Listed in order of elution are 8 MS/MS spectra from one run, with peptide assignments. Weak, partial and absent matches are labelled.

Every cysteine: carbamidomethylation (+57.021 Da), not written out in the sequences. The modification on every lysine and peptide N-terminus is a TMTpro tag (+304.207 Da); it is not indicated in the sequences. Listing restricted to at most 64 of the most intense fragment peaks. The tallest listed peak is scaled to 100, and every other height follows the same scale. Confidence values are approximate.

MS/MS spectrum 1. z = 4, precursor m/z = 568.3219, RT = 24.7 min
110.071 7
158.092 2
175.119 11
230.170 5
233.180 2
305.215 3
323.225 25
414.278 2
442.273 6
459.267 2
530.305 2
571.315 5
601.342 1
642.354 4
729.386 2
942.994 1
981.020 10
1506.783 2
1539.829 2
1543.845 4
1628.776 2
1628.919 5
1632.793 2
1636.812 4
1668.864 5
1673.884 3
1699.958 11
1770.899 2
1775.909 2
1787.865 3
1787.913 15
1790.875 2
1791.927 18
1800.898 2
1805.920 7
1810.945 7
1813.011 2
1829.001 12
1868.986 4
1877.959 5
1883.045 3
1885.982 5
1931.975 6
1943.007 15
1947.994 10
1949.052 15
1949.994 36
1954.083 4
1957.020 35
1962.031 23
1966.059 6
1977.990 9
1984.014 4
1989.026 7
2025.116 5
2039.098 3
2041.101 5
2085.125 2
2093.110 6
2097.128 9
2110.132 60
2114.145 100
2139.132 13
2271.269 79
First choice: no reliable match
Precursor neutral mass: 2269.258 Da

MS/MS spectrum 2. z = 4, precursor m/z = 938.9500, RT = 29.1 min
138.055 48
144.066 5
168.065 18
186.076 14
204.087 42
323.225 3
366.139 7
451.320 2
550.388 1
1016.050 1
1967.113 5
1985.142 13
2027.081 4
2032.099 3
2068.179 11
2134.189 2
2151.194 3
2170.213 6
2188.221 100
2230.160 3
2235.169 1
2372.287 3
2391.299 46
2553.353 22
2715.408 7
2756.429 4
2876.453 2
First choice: none found
Precursor neutral mass: 3751.771 Da

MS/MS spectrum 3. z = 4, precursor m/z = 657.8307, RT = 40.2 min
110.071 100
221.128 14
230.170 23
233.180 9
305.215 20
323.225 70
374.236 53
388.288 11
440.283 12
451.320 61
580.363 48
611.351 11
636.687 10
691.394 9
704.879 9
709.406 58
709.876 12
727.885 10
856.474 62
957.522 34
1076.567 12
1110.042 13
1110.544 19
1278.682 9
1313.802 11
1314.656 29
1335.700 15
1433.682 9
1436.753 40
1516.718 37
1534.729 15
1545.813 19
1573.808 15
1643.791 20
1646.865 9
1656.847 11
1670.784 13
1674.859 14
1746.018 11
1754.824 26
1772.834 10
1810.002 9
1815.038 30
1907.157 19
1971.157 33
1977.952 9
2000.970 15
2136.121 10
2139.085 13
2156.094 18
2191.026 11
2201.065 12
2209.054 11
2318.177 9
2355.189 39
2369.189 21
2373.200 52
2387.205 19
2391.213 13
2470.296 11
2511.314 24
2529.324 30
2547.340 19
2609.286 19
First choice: no peptide assigned
Precursor neutral mass: 2627.294 Da

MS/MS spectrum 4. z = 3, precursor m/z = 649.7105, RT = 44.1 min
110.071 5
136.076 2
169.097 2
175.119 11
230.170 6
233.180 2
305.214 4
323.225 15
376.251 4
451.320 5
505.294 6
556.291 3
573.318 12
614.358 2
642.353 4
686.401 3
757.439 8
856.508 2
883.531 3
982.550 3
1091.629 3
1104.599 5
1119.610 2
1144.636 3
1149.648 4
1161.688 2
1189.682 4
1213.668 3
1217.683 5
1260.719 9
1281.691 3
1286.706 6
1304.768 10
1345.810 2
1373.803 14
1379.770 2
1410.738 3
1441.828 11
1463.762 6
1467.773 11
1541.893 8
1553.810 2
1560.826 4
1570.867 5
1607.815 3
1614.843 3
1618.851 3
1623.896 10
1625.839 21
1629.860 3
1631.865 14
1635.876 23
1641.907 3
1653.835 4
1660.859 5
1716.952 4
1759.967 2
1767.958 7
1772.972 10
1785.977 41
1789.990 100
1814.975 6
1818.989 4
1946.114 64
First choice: unassigned
Precursor neutral mass: 1946.110 Da

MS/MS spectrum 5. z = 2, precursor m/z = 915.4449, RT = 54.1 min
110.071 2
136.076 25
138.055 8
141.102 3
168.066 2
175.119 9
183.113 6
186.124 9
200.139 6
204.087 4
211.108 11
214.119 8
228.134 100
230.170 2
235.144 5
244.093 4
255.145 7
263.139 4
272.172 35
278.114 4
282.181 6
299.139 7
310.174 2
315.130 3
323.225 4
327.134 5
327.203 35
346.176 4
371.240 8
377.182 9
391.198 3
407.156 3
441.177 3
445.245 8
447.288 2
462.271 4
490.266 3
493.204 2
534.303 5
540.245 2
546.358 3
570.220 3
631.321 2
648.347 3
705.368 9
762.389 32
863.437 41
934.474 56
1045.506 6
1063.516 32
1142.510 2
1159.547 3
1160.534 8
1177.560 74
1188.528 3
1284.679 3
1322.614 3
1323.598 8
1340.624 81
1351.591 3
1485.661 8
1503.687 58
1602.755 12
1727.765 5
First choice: none found
Precursor neutral mass: 1828.875 Da

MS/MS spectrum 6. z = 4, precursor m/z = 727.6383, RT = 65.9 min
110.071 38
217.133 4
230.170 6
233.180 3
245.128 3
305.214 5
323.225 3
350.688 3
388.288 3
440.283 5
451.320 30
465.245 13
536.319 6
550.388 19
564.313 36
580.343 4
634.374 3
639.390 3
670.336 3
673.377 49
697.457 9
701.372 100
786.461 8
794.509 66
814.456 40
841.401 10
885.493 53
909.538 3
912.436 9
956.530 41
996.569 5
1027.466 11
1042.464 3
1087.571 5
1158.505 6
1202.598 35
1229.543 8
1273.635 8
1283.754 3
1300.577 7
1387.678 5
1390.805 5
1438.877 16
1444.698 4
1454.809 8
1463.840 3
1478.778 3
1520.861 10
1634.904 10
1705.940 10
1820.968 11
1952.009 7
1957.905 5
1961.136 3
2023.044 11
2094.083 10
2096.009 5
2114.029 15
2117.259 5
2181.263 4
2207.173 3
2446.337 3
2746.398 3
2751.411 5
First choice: no confident match
Precursor neutral mass: 2906.524 Da

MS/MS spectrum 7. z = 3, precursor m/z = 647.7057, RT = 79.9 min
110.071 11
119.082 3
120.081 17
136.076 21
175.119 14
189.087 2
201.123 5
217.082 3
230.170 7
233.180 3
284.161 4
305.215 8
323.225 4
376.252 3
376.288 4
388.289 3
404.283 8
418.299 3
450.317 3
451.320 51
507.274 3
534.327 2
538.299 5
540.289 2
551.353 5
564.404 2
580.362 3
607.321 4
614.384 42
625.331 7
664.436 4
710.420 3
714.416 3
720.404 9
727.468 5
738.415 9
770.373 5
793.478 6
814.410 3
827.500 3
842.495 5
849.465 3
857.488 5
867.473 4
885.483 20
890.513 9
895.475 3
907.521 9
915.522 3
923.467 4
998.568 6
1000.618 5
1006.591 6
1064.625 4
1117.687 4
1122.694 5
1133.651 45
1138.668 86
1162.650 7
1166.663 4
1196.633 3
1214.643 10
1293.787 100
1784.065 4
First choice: no peptide assigned
Precursor neutral mass: 1940.095 Da
Seems to contain ions of: VFLENVIR/2 at m/z 647.40, with 175.119 -> y(1) | 551.353 -> b(2) | 664.436 -> b(3) | 793.478 -> b(4) | 890.513 -> y(7) | 907.521 -> b(5) | 1006.591 -> b(6)

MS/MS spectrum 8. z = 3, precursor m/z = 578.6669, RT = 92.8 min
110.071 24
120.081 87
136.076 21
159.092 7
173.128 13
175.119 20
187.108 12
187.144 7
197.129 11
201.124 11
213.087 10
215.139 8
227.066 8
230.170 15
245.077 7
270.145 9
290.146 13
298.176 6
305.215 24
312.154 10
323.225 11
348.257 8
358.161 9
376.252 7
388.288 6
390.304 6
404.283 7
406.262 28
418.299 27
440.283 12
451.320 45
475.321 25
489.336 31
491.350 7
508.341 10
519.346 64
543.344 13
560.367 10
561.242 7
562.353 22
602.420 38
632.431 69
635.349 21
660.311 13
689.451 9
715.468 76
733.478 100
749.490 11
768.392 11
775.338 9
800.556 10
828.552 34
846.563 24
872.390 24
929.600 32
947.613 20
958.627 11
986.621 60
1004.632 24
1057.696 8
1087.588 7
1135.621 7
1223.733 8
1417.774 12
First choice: none found
Precursor neutral mass: 1732.979 Da

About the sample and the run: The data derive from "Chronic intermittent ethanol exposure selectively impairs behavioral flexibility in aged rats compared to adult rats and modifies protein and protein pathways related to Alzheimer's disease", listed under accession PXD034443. Sample from Rattus norvegicus. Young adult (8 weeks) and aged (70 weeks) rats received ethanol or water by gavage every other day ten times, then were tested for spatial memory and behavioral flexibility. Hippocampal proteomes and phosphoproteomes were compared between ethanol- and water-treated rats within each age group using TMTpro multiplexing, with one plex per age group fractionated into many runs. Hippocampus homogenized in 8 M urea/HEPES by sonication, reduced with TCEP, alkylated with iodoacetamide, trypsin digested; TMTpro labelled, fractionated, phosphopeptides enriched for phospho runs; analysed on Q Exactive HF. Sample conditions: material: hippocampus; time: young adult (8 weeks old at start); tmt mix: ethanol gavage and water gavage rats; fraction: 13. Digestion protease: trypsin. What were the spectra measured on? Q Exactive HF.